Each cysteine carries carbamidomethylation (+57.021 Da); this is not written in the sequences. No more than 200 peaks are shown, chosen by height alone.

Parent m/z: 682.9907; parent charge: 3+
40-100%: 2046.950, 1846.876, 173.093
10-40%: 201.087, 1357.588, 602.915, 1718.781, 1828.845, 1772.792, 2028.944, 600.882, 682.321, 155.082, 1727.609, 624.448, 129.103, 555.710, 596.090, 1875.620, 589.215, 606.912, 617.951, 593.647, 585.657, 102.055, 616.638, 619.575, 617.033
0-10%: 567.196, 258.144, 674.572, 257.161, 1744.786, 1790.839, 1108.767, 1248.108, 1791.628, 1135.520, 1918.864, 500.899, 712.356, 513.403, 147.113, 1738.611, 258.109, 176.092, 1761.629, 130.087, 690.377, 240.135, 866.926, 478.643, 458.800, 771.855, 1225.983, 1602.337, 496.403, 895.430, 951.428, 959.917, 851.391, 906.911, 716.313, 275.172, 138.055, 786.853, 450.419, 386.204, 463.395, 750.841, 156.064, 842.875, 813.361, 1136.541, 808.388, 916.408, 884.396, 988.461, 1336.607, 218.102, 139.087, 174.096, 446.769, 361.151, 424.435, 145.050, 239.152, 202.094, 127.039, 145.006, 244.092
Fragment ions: 147.113 (y1); 275.172 (y2); 690.377 (y6); 866.926 (y19 2+); 895.430 (y20 2+); 1846.876 (y21); 988.461 (y22 2+); 201.087 (b2); 258.109 (b3); 1357.588 (b17); 771.855 (b19 2+); 1772.792 (b21); 129.103 (y1-H2O); 130.087 (y1-NH3); 257.161 (y2-H2O); 258.144 (y2-NH3); 386.204 (y3-H2O); 173.093 (a2); 1744.786 (a21); 2046.950 (parent); 240.135 (APA internal); 244.092 (EGG internal); 102.055 (imm E); 174.096 (a2 13C)
Hits:
1. AEGGGGGGRPGAPAAGDGKTEQK with a sodium ion in place of a proton (+21.982 Da) (unlocalised), 40%
Measured neutral mass: 2045.950 Da

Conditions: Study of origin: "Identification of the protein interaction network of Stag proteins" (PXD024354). The specimen is from Homo sapiens. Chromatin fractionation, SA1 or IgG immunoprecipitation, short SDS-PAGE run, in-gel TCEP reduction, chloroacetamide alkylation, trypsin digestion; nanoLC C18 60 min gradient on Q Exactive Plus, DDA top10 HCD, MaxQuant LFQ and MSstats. Sample details: strain: HCT116 RAD21-mAID-mClover OsTIR1; material: chromatin-bound protein immunoprecipitate. The protease used was trypsin. Fragments with a clear isotope pattern were recalculated as singly charged ions.